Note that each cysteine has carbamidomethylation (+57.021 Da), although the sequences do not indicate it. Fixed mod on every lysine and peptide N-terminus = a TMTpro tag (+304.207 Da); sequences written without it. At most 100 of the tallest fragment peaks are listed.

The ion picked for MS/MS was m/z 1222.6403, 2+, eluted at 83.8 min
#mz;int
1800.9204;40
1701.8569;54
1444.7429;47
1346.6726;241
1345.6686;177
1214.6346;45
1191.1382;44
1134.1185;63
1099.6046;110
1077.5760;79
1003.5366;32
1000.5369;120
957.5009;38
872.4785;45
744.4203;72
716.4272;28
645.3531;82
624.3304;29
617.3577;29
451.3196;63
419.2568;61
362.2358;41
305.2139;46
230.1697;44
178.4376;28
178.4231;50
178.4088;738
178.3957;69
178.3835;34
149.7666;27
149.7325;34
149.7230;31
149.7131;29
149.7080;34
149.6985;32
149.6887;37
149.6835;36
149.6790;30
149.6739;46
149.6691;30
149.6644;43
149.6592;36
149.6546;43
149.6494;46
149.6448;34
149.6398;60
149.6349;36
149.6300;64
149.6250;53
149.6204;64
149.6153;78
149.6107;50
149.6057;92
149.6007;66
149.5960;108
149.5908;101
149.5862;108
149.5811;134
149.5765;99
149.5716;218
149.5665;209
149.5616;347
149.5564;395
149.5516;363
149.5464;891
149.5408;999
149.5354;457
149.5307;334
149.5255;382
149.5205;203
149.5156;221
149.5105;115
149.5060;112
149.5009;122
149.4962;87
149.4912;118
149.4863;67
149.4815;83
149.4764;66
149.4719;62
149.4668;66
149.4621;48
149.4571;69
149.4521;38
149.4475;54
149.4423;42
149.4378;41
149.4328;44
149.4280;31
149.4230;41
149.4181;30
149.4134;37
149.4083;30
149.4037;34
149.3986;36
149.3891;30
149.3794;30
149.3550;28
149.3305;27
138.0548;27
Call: GGPEVQQVPAGERPLWFIC
Certainty: 45%
Competing matches: another sequence or form (confidence 55%)
Neutral mass: 2443.266 Da
Fragment matches:
| m/z | ion |
|---|---|
| 1346.6726 | y11 13C |
| 1345.6686 | y11 |
| 1000.5369 | b7 |
| 1099.6046 | b8 |
| 645.3531 | b4 |
| 744.4203 | b5 |
| 419.2568 | b2 |
| 1444.7429 | y12 |
| 305.2139 | cleaved tag |
| 872.4785 | b6 |
| 362.2358 | b1 |
| 1003.5366 | b16++ |
| 617.3577 | a4 |
| 716.4272 | a5 |

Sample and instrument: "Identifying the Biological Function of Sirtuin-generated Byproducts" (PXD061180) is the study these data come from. The sample comes from Homo sapiens. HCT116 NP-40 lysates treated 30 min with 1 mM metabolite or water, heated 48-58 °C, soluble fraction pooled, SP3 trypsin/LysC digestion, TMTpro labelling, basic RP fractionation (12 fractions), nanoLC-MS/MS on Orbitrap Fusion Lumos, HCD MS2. The sample: strain: HCT116; material: cell lysate; extract: soluble fraction after 48-58 °C heat gradient; multiplexed treatments: water control, O-acetyl-ADP-ribose, ADP-ribose, nicotinamide, NAD, AMP (1 mM each). Digestion of the proteins employed trypsin. These are HCD spectra acquired on Orbitrap Fusion Lumos.